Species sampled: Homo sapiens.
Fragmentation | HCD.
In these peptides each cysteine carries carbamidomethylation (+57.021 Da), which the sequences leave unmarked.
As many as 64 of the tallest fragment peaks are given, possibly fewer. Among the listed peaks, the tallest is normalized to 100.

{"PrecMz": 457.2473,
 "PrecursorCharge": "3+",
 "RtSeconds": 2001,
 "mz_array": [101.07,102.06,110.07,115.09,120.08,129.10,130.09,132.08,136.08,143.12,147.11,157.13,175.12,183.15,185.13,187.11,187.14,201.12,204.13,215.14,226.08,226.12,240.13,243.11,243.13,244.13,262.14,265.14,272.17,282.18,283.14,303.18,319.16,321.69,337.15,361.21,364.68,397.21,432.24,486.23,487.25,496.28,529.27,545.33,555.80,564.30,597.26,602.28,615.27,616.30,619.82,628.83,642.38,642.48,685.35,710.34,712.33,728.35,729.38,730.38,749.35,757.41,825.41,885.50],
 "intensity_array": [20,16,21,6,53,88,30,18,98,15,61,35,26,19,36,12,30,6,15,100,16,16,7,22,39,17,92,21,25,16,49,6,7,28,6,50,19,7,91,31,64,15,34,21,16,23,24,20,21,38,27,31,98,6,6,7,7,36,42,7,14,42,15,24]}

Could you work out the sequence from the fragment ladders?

Neutral mass 1368.720 Da (precursor m/z 457.2473, 3+).

For the y series, read from the C-terminus and start from water plus a proton (19.018):
y1 147.11: +128.09 = K
y2 262.14: +115.03 = D
y3 361.21: +99.07 = V
y4 432.24: +71.03 = A
y5 545.33: +113.09 = L/I
y6 642.38: +97.05 = P
y7 757.41: +115.03 = D
y8 885.50: +128.09 = K
Last y ion to whole peptide (MH+): 484.23 = an unassigned stretch

The b ions, taken from the N-terminus, build up from a proton (1.007):
b2 243.13: +242.12 = perhaps E + L/I, or K + N (order unknown)
b? 728.35: +485.22 = an unassigned stretch
b? 825.41: +97.06 = P

Across the two ladders, b 243.13 to the complement of y 885.50: 242.10 = perhaps N + Q (order unknown)

Reading, N- to C-terminus: <gap 242.12><gap 242.10>KDPLAVDK (unresolved stretches are given as masses). Mass does not tell L from I, so L stands for either.

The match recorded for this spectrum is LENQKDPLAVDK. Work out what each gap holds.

The gap of 242.12 is LE, calculated 242.127.
The gap of 242.10 is NQ, calculated 242.102.
Its calculated mass is 1368.725 Da, and the precursor gives 1368.720.

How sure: 99%
What each peak is:
y1	147.11
y2	262.14
y3	361.21
y4	432.24
y5	545.33
y6	642.38
y6++	321.69
y7	757.41
y8	885.50
y10++	564.30
y11++	628.83
b2	243.13
b6	728.35
b6++	364.68
b7	825.41
y1-H2O	129.10
y1-NH3	130.09
y2-H2O	244.13
y10-NH3++	555.80
y11-H2O++	619.82
a2	215.14
int LA-CO	157.13
int LA	185.13
int NQ	243.11
int PLA	282.18
int DPLA	397.21
int NQKD	486.23
int PLAVD	496.28
imm Q	101.07
imm E	102.06